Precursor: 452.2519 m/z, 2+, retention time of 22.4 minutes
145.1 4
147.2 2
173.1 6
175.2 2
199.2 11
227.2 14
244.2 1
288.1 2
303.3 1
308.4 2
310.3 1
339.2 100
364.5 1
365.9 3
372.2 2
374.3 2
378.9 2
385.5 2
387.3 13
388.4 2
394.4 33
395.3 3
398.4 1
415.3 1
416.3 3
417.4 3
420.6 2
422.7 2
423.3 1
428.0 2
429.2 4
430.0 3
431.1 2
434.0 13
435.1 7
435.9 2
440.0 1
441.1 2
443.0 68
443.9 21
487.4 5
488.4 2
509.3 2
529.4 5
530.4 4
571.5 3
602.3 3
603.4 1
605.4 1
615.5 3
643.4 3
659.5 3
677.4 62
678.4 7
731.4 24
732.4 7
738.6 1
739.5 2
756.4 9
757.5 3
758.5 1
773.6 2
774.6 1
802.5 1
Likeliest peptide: EPFLELR 0.80
Observed mass: 902.489 Da
Ions assigned:
145.1 4 ?
147.2 2 ?
173.1 6 ?
175.2 2 ?
199.2 11 a2
227.2 14 b2
244.2 1 ?
288.1 2 ?
303.3 1 ?
308.4 2 ?
310.3 1 ?
339.2 100 y5(2+)
364.5 1 ?
365.9 3 ?
372.2 2 ?
374.3 2 ?
378.9 2 ?
385.5 2 ?
387.3 13 ?
388.4 2 ?
394.4 33 ?
395.3 3 ?
398.4 1 ?
415.3 1 ?
416.3 3 ?
417.4 3 y3
420.6 2 ?
422.7 2 ?
423.3 1 ?
428.0 2 ?
429.2 4 ?
430.0 3 ?
431.1 2 ?
434.0 13 ?
435.1 7 ?
435.9 2 ?
440.0 1 ?
441.1 2 ?
443.0 68 prec-18(2+)
443.9 21 ?
487.4 5 b4
488.4 2 ?
509.3 2 ?
529.4 5 ?
530.4 4 ?
571.5 3 ?
602.3 3 ?
603.4 1 ?
605.4 1 ?
615.5 3 ?
643.4 3 ?
659.5 3 y5-18
677.4 62 y5
678.4 7 y5 isotope
731.4 24 ?
732.4 7 ?
738.6 1 ?
739.5 2 ?
756.4 9 y6-18
757.5 3 ?
758.5 1 ?
773.6 2 ?
774.6 1 ?
802.5 1 ?

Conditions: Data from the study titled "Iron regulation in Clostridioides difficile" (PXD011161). Taxon: Clostridioides difficile 050-P50-2011. The sample: material: cells (cytoplasmic proteome); genotype: wild type; treatment: low iron; dose: 0.2 µM iron; time: exponential growth phase; medium: Clostridium difficile minimal medium (CDMM). Protease used: trypsin. Peptides were fragmented with CID and the spectra were recorded on LTQ Orbitrap Elite. Fragment masses are of low resolution, good to about 0.5 m/z.